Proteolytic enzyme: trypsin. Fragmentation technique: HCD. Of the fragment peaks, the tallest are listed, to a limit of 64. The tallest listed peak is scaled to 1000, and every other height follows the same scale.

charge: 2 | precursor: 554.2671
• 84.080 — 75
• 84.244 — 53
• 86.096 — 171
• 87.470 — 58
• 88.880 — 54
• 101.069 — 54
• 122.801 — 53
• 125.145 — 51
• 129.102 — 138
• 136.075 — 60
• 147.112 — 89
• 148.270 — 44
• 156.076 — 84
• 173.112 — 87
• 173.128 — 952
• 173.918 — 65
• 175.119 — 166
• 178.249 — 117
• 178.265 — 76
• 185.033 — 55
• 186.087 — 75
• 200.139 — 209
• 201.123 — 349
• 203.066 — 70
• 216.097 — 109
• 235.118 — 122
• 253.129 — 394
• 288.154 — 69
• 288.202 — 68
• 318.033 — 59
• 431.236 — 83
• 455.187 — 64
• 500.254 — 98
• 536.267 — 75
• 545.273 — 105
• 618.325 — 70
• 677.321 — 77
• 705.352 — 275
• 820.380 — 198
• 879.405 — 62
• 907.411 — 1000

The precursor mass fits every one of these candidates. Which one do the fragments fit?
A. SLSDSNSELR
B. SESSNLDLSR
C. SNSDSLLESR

A: SLSDSNSELR.

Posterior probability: 99%
Labelled peaks:
| m/z | ion |
|---|---|
| 86.096 | Imm-L/I |
| 173.128 | a2 |
| 175.119 | y1 |
| 201.123 | b2 |
| 203.066 | internal-SD |
| 288.154 | b3 |
| 288.202 | y2 |
| 618.325 | y5 |
| 705.352 | y6 |
| 820.380 | y7 |
| 907.411 | y8 |